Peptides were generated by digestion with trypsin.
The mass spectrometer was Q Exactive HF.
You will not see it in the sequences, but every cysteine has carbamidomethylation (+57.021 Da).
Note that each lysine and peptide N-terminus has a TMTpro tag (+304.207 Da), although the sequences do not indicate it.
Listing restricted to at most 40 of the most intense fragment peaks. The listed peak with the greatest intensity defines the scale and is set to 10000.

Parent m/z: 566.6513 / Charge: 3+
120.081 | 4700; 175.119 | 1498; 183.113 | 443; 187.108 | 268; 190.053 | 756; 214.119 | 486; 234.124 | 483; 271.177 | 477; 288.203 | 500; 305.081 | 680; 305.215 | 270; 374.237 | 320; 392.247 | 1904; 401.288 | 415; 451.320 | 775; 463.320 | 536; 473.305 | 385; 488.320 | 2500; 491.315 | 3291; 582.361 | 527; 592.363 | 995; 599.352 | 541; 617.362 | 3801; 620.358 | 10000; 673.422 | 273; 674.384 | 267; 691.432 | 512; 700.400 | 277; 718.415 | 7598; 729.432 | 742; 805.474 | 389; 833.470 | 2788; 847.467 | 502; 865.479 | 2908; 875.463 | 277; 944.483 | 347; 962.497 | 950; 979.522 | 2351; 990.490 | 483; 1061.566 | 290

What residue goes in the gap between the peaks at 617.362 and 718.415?
That is a gap of 101.053, so it matches threonine (T) (residue mass 101.048).

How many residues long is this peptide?
Peptide length = 12 residues.

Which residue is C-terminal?
Arginine, i.e. R.

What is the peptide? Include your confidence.
1. SVEVNFTESLLR	confident

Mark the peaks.
620.358 is b3 | 718.415 is y6 | 120.081 is imm(F) | 617.362 is y5 | 491.315 is b2 | 865.479 is y7 | 833.470 is b5 | 488.320 is y4 | 979.522 is y8 | 392.247 is b1 | 175.119 is y1 | 592.363 is a3 | 962.497 is y8-NH3 | 599.352 is y5-H2O | 463.320 is a2 | 847.467 is y7-H2O | 288.203 is y2 | 214.119 is int(VN) | 271.177 is y2-NH3 | 401.288 is y3 | 805.474 is a5 | 473.305 is b2-H2O | 1061.566 is y9-NH3 | 700.400 is y6-H2O | 305.215 is intact tag